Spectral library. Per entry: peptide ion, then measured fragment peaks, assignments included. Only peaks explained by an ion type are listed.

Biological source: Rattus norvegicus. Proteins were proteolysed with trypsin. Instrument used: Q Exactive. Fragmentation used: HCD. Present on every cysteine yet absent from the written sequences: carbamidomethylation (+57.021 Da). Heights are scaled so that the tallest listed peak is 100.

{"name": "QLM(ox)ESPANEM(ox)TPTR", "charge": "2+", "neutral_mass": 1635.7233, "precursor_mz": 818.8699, "peaks": [
  {"mass": 175.119, "h": 8, "assignment": "y1"},
  {"mass": 214.155, "h": 25, "assignment": "a2"},
  {"mass": 224.139, "h": 14, "assignment": "b2-H2O"},
  {"mass": 242.150, "h": 14, "assignment": "b2"},
  {"mass": 277.087, "h": 23, "assignment": "int M(ox)E"},
  {"mass": 346.107, "h": 8, "assignment": "int M(ox)ES-H2O"},
  {"mass": 364.118, "h": 12, "assignment": "int M(ox)ES"},
  {"mass": 371.173, "h": 7, "assignment": "b3-H2O"},
  {"mass": 372.158, "h": 60, "assignment": "b3-NH3"},
  {"mass": 373.219, "h": 21, "assignment": "y3"},
  {"mass": 389.186, "h": 8, "assignment": "b3"},
  {"mass": 474.266, "h": 6, "assignment": "y4"},
  {"mass": 500.216, "h": 8, "assignment": "b4-H2O"},
  {"mass": 501.206, "h": 17, "assignment": "b4-NH3"},
  {"mass": 587.243, "h": 8, "assignment": "b5-H2O"},
  {"mass": 588.234, "h": 7, "assignment": "b5-NH3"},
  {"mass": 605.259, "h": 5, "assignment": "b5"},
  {"mass": 621.298, "h": 8, "assignment": "y5"},
  {"mass": 750.344, "h": 9, "assignment": "y6"},
  {"mass": 864.388, "h": 11, "assignment": "y7"},
  {"mass": 968.476, "h": 44, "assignment": "y9-CH4SO"},
  {"mass": 1032.474, "h": 100, "assignment": "y9"},
  {"mass": 1055.507, "h": 14, "assignment": "y10-CH4SO"},
  {"mass": 1119.507, "h": 29, "assignment": "y10"},
  {"mass": 1184.549, "h": 7, "assignment": "y11-CH4SO"},
  {"mass": 1248.557, "h": 19, "assignment": "y11"},
  {"mass": 1331.588, "h": 16, "assignment": "y12-CH4SO"},
  {"mass": 1395.577, "h": 10, "assignment": "y12"}
]}
Assignment confidence: very strong

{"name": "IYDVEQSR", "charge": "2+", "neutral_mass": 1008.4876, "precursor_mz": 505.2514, "peaks": [
  {"mass": 158.092, "h": 3, "assignment": "y1-NH3"},
  {"mass": 175.119, "h": 20, "assignment": "y1"},
  {"mass": 201.124, "h": 5, "assignment": "int VE-CO"},
  {"mass": 229.118, "h": 4, "assignment": "int VE"},
  {"mass": 249.160, "h": 59, "assignment": "a2"},
  {"mass": 262.149, "h": 3, "assignment": "y2"},
  {"mass": 277.155, "h": 7, "assignment": "b2"},
  {"mass": 279.096, "h": 6, "assignment": "int YD"},
  {"mass": 390.208, "h": 10, "assignment": "y3"},
  {"mass": 392.183, "h": 14, "assignment": "b3"},
  {"mass": 519.248, "h": 17, "assignment": "y4"},
  {"mass": 618.319, "h": 35, "assignment": "y5"},
  {"mass": 716.319, "h": 5, "assignment": "y6-NH3"},
  {"mass": 733.347, "h": 100, "assignment": "y6"},
  {"mass": 896.412, "h": 50, "assignment": "y7"}
]}
Assignment confidence: very strong

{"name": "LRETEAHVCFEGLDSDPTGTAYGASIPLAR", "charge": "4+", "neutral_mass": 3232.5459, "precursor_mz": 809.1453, "peaks": [
  {"mass": 171.113, "h": 11, "assignment": "int GL"},
  {"mass": 175.119, "h": 9, "assignment": "y1"},
  {"mass": 199.107, "h": 7, "assignment": "int PT"},
  {"mass": 292.130, "h": 6, "assignment": "int AYG"},
  {"mass": 439.269, "h": 6, "assignment": "y4-NH3"},
  {"mass": 456.292, "h": 50, "assignment": "y4"},
  {"mass": 569.378, "h": 12, "assignment": "y5"},
  {"mass": 656.408, "h": 31, "assignment": "y6"},
  {"mass": 686.821, "h": 11, "assignment": "b11++"},
  {"mass": 700.361, "h": 10, "assignment": "b6"},
  {"mass": 715.328, "h": 11, "assignment": "b12++"},
  {"mass": 727.445, "h": 20, "assignment": "y7"},
  {"mass": 771.867, "h": 9, "assignment": "b13++"},
  {"mass": 784.466, "h": 100, "assignment": "y8"},
  {"mass": 829.388, "h": 11, "assignment": "b14++"},
  {"mass": 837.425, "h": 13, "assignment": "b7"},
  {"mass": 921.413, "h": 8, "assignment": "b16-H2O++"},
  {"mass": 921.909, "h": 10, "assignment": "b16-NH3++"},
  {"mass": 930.415, "h": 69, "assignment": "b16++"},
  {"mass": 936.492, "h": 17, "assignment": "b8"},
  {"mass": 947.529, "h": 72, "assignment": "y9"},
  {"mass": 1018.566, "h": 25, "assignment": "y10"},
  {"mass": 1099.497, "h": 7, "assignment": "b20-H2O++"}
]}
Assignment confidence: very strong